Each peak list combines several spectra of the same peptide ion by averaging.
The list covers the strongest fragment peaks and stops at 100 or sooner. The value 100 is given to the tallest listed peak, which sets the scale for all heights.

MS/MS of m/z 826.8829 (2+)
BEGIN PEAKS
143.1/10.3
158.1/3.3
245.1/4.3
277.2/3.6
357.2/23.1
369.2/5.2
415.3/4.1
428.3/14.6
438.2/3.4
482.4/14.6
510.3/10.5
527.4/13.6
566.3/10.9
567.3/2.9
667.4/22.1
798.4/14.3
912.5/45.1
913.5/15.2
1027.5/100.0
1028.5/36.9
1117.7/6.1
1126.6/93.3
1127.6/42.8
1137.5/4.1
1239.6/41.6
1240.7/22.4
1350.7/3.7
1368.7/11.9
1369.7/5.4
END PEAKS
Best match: VANELVDNMTEFDR
Probability: 0.99
Modified residues: none; Monoisotopic mass: 1651.7512 Da; Intensity explained: 86%; Cleavages seen: 8 of 13
What each peak is: a2 143.1, y1-NH3 158.1, b5-NH3 510.3, b5 527.4, y4 566.3, y4 M+1 567.3, y5 667.4, y6 798.4, y7 912.5, y7 M+1 913.5, y8 1027.5, y8 M+1 1028.5, y9 1126.6, y9 M+1 1127.6, y10 1239.6, y10 M+1 1240.7, y11-H2O 1350.7, y11 1368.7, y11 M+1 1369.7

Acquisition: This one is from Zea mays. Which fragmentation method? HCD. Expect fragment mass errors of up to 0.5 m/z.